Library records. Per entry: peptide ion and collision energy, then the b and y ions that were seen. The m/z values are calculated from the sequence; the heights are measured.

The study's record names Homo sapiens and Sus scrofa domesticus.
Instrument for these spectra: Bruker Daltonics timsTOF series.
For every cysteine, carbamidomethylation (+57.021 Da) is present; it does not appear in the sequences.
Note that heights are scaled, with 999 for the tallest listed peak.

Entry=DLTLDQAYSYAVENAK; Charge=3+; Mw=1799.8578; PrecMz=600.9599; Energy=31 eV
Product m/z	Abund	Ion
1115.537	433	y10
1044.500	469	y9
881.436	451	y8
794.404	310	y7
757.373	486	b7
686.336	274	b6
631.341	645	y6
560.304	645	y5
461.235	628	y4
332.193	513	y3
330.166	999	b3
229.118	699	b2

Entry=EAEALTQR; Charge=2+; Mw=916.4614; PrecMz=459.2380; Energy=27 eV
Product m/z	Abund	Ion
788.426	297	y7
717.389	383	y6
588.346	383	y5
517.309	999	y4
404.225	698	y3
330.130	306	b3
303.178	246	y2

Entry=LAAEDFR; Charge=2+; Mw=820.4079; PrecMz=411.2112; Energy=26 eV
Product m/z	Abund	Ion
708.331	654	y6
637.294	999	y5
566.257	149	y4
437.214	330	y3
322.187	773	y2

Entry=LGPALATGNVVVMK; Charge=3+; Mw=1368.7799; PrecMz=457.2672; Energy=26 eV
Product m/z	Abund	Ion
894.504	341	b10
847.471	546	y8
795.436	384	b9
746.423	478	y7
689.401	529	y6
681.393	675	b8
575.359	435	y5
476.290	999	y4
452.287	658	b5
377.222	666	y3
339.203	658	b4
278.153	529	y2